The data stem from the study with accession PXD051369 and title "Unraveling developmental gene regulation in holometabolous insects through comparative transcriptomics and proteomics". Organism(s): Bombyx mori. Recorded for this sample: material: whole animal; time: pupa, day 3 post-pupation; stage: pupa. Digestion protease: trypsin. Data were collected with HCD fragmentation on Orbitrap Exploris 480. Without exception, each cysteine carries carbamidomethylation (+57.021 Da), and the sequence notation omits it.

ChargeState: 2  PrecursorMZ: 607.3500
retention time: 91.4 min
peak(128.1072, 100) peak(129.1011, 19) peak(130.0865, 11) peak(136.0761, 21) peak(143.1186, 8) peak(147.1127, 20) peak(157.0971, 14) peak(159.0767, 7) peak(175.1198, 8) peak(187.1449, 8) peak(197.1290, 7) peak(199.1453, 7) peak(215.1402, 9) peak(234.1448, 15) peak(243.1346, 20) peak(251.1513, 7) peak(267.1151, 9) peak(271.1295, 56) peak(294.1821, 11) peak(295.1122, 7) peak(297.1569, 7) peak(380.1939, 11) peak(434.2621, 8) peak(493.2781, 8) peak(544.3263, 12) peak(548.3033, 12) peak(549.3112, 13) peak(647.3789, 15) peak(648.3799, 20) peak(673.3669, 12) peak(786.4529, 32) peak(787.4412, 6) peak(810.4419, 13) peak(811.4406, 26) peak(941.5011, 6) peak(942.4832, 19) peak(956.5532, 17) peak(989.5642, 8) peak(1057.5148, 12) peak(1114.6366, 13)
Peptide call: VGTGILEHLFK (99%)
Modified residues: none
Chemical formula: C57H92N14O15
Monoisotopic mass: 1212.6867 Da
Mass error: -1.0 ppm
Backbone bonds with an ion: 8 of 10
Order not fixed by the main ion series: G4-I5, H8-L9
Peaks accounted for:
mz,ion
786.45,y6
147.11,y1
129.10,a2
956.55,y8
157.10,b2
1114.64,y10
549.31,y10-17(2+)
673.37,y5
544.33,y4
380.19,int. LEH
294.18,y2
130.09,y1-17
493.28,int. ILEH
297.16,b4-18